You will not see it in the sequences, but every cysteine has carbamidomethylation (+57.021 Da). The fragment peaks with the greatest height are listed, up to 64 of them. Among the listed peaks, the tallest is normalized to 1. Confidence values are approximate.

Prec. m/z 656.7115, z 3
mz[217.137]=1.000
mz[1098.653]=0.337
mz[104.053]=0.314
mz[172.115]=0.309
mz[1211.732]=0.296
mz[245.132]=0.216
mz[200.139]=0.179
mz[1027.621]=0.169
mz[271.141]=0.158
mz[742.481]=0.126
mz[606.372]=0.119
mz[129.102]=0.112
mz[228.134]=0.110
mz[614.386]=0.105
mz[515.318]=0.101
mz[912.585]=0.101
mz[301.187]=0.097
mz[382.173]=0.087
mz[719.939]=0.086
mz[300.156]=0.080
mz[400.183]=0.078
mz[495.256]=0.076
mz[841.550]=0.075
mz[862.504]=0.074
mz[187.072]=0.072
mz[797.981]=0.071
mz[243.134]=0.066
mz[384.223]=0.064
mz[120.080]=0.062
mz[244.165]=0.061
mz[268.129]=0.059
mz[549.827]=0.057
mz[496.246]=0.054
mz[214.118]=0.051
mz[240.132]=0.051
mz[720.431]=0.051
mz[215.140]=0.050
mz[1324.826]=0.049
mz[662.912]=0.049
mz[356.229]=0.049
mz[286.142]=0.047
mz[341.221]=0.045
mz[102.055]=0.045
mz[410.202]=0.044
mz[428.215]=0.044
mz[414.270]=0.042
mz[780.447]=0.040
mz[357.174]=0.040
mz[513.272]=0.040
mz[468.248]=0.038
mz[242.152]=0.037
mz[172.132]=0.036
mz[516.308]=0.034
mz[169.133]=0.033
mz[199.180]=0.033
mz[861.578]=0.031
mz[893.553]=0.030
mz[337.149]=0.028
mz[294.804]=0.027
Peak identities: 244.165 is y2; 301.187 is y3; 414.270 is y4; 515.318 is y5; 614.386 is y6; 742.481 is y7; 841.550 is y8; 912.585 is y9; 1027.621 is y10; 1098.653 is y11; 549.827 is y11++; 1211.732 is y12; 606.372 is y12++; 1324.826 is y13; 662.912 is y13++; 719.939 is y14++; 797.981 is y16++; 862.504 is y17++; 245.132 is b2; 129.102 is y1-H2O; 217.137 is a2; 187.072 is int. EG; 200.139 is int. NI-CO; 214.118 is int. VN; 215.140 is int. TL; 228.134 is int. NI; 243.134 is int. LE; 271.141 is int. GVN; 300.156 is int. LEG; 341.221 is int. NIL; 357.174 is int. ADAV; 384.223 is int. GVNI; 400.183 is int. EGVN; 102.055 is imm E; 104.053 is imm M
Top candidate: MLEGVNILADAVKVTLGPK
How sure: 99%
Mods: none | Elemental formula: C88H154N22O26S | Error: +0.1 ppm | Share of listed intensity explained: 78% | Bond coverage: 15 of 18 | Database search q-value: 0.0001

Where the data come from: The study covers Vibrio anguillarum and Elsinorevirus NO16. The sample: material: SDS-PAGE gel band (60 kDa) of purified phage preparation; extract: in-gel trypsin digestion. Digestion was done with trypsin. Instrument = Orbitrap Exploris 240; fragmentation = HCD.